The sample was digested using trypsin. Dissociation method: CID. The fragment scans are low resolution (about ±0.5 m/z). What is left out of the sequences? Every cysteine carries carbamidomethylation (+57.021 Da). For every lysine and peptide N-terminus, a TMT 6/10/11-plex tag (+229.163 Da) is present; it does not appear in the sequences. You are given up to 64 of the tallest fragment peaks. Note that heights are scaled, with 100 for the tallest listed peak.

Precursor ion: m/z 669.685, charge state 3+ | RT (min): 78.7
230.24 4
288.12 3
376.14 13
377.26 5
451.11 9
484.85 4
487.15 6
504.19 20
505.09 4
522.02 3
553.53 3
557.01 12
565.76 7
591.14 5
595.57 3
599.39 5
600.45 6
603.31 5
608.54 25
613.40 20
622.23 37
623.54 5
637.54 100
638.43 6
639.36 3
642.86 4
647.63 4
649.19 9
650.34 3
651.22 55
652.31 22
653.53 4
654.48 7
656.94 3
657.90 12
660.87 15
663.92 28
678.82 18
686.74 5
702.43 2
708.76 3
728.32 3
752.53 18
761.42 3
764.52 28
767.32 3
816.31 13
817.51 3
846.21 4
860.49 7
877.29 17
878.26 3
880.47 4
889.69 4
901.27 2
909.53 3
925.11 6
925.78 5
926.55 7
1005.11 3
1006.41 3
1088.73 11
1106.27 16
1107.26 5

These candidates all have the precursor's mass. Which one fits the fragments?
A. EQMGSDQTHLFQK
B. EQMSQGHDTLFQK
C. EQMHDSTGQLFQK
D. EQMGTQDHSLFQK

Answer: A, EQMGSDQTHLFQK. b and y ions matched: 16 for A, 10 for B, 9 for C and 9 for D.

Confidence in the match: near certain
Identified fragments: 651.22 y3, 622.23 b9++, 663.92 parent-H2O+++, 764.52 y4, 652.31 y3 iso1, 613.40 b9-H2O++, 504.19 y2, 678.82 b10++, 752.53 b11++, 877.29 b6, 1106.27 b8, 376.14 y1, 657.90 y9-H2O++, 451.11 y5++, 565.76 y7++, 1107.26 b8 iso1, 505.09 y2 iso1, 878.26 b6 iso1